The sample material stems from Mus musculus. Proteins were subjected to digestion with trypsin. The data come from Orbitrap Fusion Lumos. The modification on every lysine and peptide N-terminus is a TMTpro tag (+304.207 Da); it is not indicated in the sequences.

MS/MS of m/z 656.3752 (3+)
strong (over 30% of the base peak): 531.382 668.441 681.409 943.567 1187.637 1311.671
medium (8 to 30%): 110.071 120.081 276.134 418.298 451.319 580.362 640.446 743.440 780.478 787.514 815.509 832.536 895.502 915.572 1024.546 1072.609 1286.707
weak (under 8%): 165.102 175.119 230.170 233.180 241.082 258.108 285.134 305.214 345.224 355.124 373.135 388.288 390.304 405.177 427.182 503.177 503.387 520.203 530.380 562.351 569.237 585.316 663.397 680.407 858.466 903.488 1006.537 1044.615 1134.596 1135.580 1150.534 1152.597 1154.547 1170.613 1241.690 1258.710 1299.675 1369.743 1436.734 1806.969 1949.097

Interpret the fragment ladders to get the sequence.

For the precursor at m/z 656.3752 in charge state 3+, the neutral mass is 1966.104 Da.

y series, C-terminal end first, starting from the mass of water plus a proton (19.018):
y1 451.319: +432.301 = K(+304.21)
y2 580.362: +129.043 = E
y3 681.409: +101.047 = T
y4 780.478: +99.069 = V
y5 895.502: +115.024 = D
y6 1024.546: +129.044 = E
y7 1152.597: +128.051 = Q
y8 1299.675: +147.078 = F
y9 1436.734: +137.059 = H
Spacing between the final y ion and MH+: 530.38 = a mass that would fit L/I + L/I, after taking off the terminal +304.21

Here is the b series, read from the N-terminus and starting from a proton (1.007):
b1 418.298: +417.291 = L/I with the terminal +304.21
b2 531.382: +113.084 = L/I
b3 668.441: +137.059 = H
b4 815.509: +147.068 = F
b5 943.567: +128.058 = Q
b6 1072.609: +129.042 = E
b7 1187.637: +115.028 = D
b8 1286.707: +99.070 = V
Whole peptide (MH+, less water) minus the last b ion: 662.39 = a gap, left open

The peptide that matches is LLHFQEDVTEK, with a calculated mass of 1966.102 Da. The masses do not tell L from I, so that choice is not read from the ladders.

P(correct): 99%
Explained peaks:
- 668.44: b3
- 1187.64: b7
- 531.38: b2
- 681.41: y3
- 943.57: b5
- 451.32: y1
- 815.51: b4
- 580.36: y2
- 110.07: imm H
- 418.30: b1
- 895.50: y5
- 780.48: y4
- 1024.55: y6
- 1072.61: b6
- 640.45: a3
- 120.08: imm F
- 1286.71: b8
- 787.51: a4
- 276.13: int FQ
- 915.57: a5
- 1170.61: b7-NH3
- 1258.71: a8
- 1369.74: b9-H2O
- 1152.60: y7
- 305.21: whole tag
- 520.20: int FQED
- 1135.58: y7-NH3
- 1006.54: y6-H2O
- 1436.73: y9
- 373.14: int QED
- 390.30: a1
- 562.35: y2-H2O
- 1299.68: y8
- 1134.60: y7-H2O
- 663.40: y3-H2O
- 285.13: int HF
- 1044.62: a6
- 503.39: a2
- 355.12: int QED-H2O
- 585.32: b7-H2O^2
- 258.11: int QE
- 405.18: int FQE